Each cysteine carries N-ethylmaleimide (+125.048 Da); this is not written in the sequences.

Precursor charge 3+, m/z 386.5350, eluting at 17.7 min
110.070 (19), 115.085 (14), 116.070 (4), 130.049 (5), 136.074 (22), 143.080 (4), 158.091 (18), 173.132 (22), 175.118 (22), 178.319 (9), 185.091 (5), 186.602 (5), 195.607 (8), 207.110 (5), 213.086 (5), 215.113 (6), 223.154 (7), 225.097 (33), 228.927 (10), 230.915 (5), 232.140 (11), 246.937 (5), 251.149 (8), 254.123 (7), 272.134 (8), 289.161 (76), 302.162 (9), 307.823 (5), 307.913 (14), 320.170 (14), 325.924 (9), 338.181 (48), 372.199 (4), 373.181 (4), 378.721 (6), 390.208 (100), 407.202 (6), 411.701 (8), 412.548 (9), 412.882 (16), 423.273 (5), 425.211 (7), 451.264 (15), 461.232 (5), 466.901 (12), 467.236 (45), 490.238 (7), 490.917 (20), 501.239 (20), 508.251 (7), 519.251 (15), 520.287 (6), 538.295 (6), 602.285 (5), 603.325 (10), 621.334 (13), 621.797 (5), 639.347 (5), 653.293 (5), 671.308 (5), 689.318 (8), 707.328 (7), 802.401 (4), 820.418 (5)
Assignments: 110.070 H immonium, 158.091 y1-NH3, 175.118 y1, 186.602 y4-H2O^2, 195.607 y4^2, 215.113 y2-NH3, 223.154 int HI-CO, 225.097 int SH, 232.140 y2, 251.149 int HI, 272.134 y3-NH3, 289.161 y3, 320.170 b3-H2O, 338.181 b3, 372.199 y4-H2O, 373.181 y4-NH3, 390.208 y4, 423.273 a4, 425.211 int SHIS, 451.264 b4, 501.239 y5-H2O, 519.251 y5, 520.287 b5-H2O, 538.295 b5, 602.285 y6-H2O, 621.334 b6-H2O, 639.347 b6, 689.318 y7-H2O, 707.328 y7, 802.401 y8-H2O, 820.418 y8
Ranked matches: {"LSHISTETGGR": "very high, 99%"}
Modified residues: none | Theoretical neutral mass: 1156.5836 Da | Share of listed intensity explained: 61% | Bond coverage: 8 of 10 | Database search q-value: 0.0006 | Order not shown by the fragments: L1-H3

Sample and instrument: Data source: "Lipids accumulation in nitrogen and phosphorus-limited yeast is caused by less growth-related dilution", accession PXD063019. Organisms in this study: Yarrowia lipolytica and Rhodotorula toruloides. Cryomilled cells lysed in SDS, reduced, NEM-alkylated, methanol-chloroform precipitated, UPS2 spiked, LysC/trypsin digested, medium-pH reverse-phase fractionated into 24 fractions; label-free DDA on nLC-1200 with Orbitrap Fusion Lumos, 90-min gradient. Sample conditions: strain: IFO0880; material: cells; method: label-free data-dependent acquisition, Orbitrap Fusion Lumos. The protease here was trypsin. Fragment ions were generated by HCD.